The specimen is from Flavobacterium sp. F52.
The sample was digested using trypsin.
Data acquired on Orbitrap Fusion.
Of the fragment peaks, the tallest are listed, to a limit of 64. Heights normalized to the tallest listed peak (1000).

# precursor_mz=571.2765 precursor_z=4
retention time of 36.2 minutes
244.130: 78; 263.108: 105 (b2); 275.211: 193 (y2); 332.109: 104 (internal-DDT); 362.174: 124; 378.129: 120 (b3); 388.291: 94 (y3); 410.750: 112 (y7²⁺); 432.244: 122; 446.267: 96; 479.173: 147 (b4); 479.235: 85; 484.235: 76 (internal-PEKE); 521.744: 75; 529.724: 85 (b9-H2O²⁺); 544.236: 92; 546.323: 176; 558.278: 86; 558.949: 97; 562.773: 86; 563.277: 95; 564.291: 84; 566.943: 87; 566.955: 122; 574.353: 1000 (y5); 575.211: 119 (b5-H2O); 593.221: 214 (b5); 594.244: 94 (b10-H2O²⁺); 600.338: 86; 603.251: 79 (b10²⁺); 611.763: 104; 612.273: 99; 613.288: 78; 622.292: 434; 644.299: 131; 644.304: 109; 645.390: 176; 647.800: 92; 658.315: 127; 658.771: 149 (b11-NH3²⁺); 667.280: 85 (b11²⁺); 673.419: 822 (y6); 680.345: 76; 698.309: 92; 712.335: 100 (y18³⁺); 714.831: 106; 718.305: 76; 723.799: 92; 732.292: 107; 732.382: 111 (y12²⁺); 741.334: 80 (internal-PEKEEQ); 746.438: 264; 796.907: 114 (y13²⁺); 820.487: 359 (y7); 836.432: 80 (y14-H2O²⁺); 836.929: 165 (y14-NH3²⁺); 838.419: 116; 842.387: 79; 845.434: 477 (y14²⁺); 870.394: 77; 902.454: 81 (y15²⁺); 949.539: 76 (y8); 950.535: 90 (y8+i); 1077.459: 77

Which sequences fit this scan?
  FDDTNPEKEEQEFVDAIKK, high, 99%

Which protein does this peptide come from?
Glutamine--tRNA ligase (SAMN02927916_0900, A0ABY0LCD1, Flavobacterium anhuiense), residues 66 to 84; it is shared, with other genes numbering 2.